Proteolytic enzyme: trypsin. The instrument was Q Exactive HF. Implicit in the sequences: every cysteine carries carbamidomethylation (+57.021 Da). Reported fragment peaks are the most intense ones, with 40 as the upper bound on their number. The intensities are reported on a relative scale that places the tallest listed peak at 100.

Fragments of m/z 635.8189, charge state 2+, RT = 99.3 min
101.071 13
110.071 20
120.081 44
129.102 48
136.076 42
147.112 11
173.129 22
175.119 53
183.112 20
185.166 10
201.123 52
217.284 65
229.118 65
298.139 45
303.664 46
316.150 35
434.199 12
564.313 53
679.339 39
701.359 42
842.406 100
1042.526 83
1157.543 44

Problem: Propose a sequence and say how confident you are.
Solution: IDSLYDIFER, 0.99

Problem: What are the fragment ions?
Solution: 120.081 Imm-F | 136.076 Imm-Y | 175.119 y1 | 201.123 a2 | 229.118 b2 | 298.139 b3-H2O | 316.150 b3 | 434.199 y3-NH3 | 564.313 y4 | 679.339 y5 | 842.406 y6 | 1042.526 y8 | 1157.543 y9

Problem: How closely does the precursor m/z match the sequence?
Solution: The m/z calculates to 635.8193, so the error is -0.7 ppm.